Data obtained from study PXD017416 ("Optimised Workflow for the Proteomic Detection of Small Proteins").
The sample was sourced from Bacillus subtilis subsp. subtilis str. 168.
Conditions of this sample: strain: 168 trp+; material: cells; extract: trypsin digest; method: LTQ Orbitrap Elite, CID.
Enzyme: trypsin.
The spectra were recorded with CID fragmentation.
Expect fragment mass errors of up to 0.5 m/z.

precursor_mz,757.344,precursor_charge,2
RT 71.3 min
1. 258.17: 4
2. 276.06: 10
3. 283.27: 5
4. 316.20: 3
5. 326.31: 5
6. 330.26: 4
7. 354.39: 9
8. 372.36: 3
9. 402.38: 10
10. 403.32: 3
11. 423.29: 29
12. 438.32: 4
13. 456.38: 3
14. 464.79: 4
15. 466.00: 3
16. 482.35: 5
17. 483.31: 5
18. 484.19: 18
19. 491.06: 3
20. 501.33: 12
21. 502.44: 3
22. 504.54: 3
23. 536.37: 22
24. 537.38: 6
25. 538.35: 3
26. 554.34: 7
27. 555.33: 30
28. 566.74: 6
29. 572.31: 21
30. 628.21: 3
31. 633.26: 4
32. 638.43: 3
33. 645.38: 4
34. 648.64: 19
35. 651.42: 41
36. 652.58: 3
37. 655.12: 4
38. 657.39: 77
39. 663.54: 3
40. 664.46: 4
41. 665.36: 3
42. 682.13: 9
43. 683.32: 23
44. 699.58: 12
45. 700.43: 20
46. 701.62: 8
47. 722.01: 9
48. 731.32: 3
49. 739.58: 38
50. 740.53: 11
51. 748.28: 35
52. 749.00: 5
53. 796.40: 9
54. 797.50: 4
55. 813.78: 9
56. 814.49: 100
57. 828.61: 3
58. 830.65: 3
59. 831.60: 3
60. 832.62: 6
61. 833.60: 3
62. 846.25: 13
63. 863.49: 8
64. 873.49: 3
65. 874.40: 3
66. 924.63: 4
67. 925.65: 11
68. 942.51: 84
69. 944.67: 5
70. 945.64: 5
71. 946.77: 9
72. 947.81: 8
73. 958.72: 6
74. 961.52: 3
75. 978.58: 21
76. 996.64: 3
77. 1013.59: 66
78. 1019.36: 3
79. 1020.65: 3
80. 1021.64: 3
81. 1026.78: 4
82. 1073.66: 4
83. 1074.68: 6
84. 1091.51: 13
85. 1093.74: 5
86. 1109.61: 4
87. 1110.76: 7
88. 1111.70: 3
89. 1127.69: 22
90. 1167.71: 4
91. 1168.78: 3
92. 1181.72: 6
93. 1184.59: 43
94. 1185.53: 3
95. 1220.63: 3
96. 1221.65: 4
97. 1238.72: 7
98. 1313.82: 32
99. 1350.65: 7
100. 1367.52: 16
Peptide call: AEEGNAQYDLFEK, confident
PTMs: none
Backbone bonds with an ion: 12 of 12
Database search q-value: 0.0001
Species: Bacillus subtilis
Observed mass: 1512.673 Da
Residues whose order the peaks leave open: none
What each peak is: 330.26 -> b3 | 423.29 -> y3 | 484.19 -> b5-NH3 | 501.33 -> b5 | 502.44 -> b5 13C | 536.37 -> y4 | 537.38 -> y4 13C | 554.34 -> b6-H2O | 555.33 -> b6-NH3 | 572.31 -> b6 | 651.42 -> y5 | 652.58 -> y5 13C | 657.39 -> y11 2+ | 683.32 -> b7-NH3 | 700.43 -> b7 | 701.62 -> b7 13C | 722.01 -> y12 2+ | 748.28 -> precursor-H2O 2+ | 796.40 -> y6-H2O | 814.49 -> y6 | 863.49 -> b8 | 942.51 -> y7 | 961.52 -> b9-NH3 | 978.58 -> b9 | 996.64 -> y8-NH3 | 1013.59 -> y8 | 1091.51 -> b10 | 1109.61 -> y9-H2O | 1127.69 -> y9 | 1167.71 -> y10-NH3 | 1168.78 -> y10-NH3 13C | 1184.59 -> y10 | 1185.53 -> y10 13C | 1220.63 -> b11-H2O | 1221.65 -> b11-NH3 | 1238.72 -> b11 | 1313.82 -> y11 | 1350.65 -> b12-NH3 | 1367.52 -> b12